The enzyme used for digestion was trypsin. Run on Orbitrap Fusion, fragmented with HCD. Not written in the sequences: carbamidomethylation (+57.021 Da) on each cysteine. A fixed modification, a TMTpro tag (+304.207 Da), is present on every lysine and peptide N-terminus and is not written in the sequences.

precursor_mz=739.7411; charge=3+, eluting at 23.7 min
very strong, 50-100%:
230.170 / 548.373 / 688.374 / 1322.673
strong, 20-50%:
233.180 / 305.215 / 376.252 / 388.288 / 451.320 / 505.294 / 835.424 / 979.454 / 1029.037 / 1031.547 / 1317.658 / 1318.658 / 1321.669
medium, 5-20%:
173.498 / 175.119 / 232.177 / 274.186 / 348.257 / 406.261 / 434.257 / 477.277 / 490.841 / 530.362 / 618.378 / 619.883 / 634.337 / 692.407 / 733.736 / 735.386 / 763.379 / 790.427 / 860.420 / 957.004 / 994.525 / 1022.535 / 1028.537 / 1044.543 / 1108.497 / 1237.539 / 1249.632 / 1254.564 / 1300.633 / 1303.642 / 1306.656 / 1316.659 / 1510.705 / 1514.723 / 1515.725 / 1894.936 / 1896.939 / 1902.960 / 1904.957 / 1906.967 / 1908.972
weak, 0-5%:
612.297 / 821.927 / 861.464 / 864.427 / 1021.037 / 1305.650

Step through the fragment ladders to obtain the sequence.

Since the precursor at m/z 739.7411 has charge 3+, its neutral mass is 2216.201 Da.

For the b series, read from the N-terminus and start from a proton (1.007):
b1 376.252: +375.245 = A with the terminal +304.21
b2 505.294: +129.042 = E
b3 634.337: +129.043 = E
b4 763.379: +129.042 = E
b5 864.427: +101.048 = T
b6 979.454: +115.027 = D
b7 1108.497: +129.043 = E
b8 1237.539: +129.042 = E
Delta mass, final b ion to full peptide (MH+ minus water): 961.66 = a gap of unknown composition

These singly charged ions give only part of the sequence: AEEETDEE[gap 961.66].

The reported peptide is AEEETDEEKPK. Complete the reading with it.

- K(tmtpro)PK(tmtpro): calculated 961.657, observed 961.66
Whole peptide: calculated 2216.199 Da, measured 2216.201.

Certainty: 99%
Assigned peaks:
y1: 451.320
y2: 548.373
y3^2: 490.841
y5^2: 619.883
b1: 376.252
b2: 505.294
b3: 634.337
b4: 763.379
b5: 864.427
b6: 979.454
b7: 1108.497
b8: 1237.539
b9^2: 835.424
y2-18: 530.362
a1: 348.257
a4: 735.386
parent-18^3: 733.736
cleaved tag: 305.215